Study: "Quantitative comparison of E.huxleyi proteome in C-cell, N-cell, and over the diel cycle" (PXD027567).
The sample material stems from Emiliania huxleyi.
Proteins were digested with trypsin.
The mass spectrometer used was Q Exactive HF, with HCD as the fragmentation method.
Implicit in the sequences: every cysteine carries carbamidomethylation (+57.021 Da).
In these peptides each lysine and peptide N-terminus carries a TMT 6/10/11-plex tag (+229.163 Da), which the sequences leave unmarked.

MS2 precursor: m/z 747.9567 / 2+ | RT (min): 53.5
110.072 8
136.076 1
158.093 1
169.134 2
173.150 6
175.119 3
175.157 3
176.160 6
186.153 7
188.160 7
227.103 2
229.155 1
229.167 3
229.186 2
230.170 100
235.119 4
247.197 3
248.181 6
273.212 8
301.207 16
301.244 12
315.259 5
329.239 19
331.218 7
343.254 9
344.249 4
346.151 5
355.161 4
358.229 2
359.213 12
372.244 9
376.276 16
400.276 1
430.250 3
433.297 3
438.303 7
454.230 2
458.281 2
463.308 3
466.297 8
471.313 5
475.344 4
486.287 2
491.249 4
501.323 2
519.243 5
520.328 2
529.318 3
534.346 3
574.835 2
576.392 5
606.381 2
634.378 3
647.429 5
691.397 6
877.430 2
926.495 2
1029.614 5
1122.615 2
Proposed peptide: VHPEQVTVK
Confidence in the match: 0.98
PTMs: only the fixed ones
Precursor error: +1.1 ppm
Bond coverage: 5 of 8
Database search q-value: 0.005
From protein: Acyl carrier protein (EMIHUDRAFT_437007, R1DI06)
Location: 69-77
Protein's organism: Emiliania huxleyi
Assigned peaks: intact tag (230.170), b_1 (329.239), y_1 (376.276), a_1 (301.244), Imm-H (110.072), b_2 (466.297), a_2 (438.303), y_3 (576.392), y_7 (1029.614), y_2 (475.344), internal PEQ (355.161), y_8-H2O++ (574.835), internal PEQV (454.230)